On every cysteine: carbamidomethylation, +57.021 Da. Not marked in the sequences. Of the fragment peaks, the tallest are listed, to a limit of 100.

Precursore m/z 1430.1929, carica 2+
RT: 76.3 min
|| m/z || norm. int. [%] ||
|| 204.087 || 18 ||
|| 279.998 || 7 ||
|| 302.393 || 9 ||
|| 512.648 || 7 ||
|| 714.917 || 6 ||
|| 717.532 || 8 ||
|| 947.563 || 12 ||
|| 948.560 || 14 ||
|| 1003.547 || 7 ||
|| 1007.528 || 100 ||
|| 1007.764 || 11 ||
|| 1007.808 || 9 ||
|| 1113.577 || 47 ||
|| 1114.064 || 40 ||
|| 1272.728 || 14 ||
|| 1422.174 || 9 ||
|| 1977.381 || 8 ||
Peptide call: REIENMILNDPDFQHEDLNFLTR, possible, 60%
Peaks accounted for: 1007.53 y8, 1113.58 b9

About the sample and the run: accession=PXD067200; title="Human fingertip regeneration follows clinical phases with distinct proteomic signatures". The sample is from Homo sapiens. Conditions of this sample: material: wound fluid; clinical group: fingertip amputation wound; treatment: silicone finger cap. The protein sample was treated with trypsin for digestion. Instrument | Q Exactive HF.